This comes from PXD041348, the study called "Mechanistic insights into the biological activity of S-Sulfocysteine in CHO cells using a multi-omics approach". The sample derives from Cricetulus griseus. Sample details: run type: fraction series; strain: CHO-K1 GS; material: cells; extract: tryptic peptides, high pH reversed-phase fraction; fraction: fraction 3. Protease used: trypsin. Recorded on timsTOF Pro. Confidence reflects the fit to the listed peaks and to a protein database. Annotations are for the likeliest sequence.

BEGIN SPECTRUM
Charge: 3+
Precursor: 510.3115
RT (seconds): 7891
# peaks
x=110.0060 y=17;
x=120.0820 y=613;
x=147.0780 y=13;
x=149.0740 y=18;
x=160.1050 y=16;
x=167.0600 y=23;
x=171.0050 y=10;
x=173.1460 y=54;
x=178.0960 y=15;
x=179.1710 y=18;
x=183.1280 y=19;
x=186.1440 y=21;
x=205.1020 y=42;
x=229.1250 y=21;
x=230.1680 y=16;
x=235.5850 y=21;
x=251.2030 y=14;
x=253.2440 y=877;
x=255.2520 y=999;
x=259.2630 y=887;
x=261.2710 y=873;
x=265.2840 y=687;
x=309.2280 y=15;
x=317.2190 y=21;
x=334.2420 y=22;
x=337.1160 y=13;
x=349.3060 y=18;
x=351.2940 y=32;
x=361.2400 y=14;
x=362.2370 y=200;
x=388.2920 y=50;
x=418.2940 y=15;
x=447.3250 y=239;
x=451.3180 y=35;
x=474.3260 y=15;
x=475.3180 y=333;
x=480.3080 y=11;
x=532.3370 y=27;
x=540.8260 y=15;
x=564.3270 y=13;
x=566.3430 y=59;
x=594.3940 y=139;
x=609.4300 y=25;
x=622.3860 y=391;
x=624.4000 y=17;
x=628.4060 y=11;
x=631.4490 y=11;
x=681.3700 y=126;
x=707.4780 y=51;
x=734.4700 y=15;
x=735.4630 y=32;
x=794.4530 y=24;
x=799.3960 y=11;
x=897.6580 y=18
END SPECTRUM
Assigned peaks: imm. F at 120.0820 | a1 at 334.2420 | b1 at 362.2370 | a2 at 447.3250 | y1 at 451.3180 | b2 at 475.3180 | y2 at 566.3430 | a3 at 594.3940 | b3 at 622.3860 | y3 at 681.3700 | a4 at 707.4780 | b4 at 735.4630 | y4 at 794.4530
Proposed peptide: (tmtpro)-GLFIIDDK(tmtpro)
Conf.: 0.99
Modified residues: a TMTpro tag on the N-terminus and a TMTpro tag on K8 | Formula: C59[13C]14H119N11[15N]4O19 | Monoisotopic mass: 1527.9158 Da | Share of listed intensity explained: 31% | Backbone bonds with an ion: 7 of 7 | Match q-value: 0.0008 | Observed mass: 1527.913 Da | Order taken from the database: none